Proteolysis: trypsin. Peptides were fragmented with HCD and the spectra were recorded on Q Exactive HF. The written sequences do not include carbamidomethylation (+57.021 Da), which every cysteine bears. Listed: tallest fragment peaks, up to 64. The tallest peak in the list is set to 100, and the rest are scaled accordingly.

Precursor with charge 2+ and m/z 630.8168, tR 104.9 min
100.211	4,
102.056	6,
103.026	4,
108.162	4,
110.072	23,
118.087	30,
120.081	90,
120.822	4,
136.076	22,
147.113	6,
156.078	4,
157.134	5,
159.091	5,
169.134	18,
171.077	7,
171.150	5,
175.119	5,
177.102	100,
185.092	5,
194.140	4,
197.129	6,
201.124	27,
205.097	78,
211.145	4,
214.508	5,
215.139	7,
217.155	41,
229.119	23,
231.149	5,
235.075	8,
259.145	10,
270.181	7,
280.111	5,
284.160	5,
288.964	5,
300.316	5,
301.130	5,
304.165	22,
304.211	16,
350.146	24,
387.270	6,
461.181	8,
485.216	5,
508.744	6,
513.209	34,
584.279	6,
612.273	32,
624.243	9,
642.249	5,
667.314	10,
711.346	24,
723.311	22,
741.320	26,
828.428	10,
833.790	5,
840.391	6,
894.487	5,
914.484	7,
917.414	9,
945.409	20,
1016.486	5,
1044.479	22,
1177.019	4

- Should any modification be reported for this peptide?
  No modifications to list.

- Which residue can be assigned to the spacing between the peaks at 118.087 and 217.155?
  The match is valine (V): gap 99.068, residue mass 99.068.

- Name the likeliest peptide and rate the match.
  1. GFVEPDHYVVV	99%

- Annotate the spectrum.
  m/z 102.06: immonium E
m/z 110.07: immonium H
m/z 118.09: y_1+
m/z 120.08: immonium F
m/z 136.08: immonium Y
m/z 177.10: a_2+
m/z 201.12: internal VE-CO
m/z 205.10: b_2+
m/z 217.16: y_2+
m/z 229.12: internal VE
m/z 301.13: internal HY
m/z 304.17: b_3+
m/z 350.15: internal PDH
m/z 513.21: internal PDHY
m/z 612.27: internal PDHYV
m/z 711.35: internal PDHYVV
m/z 828.43: y_7+
m/z 917.41: a_8+
m/z 945.41: b_8+
m/z 1016.49: a_9+
m/z 1044.48: b_9+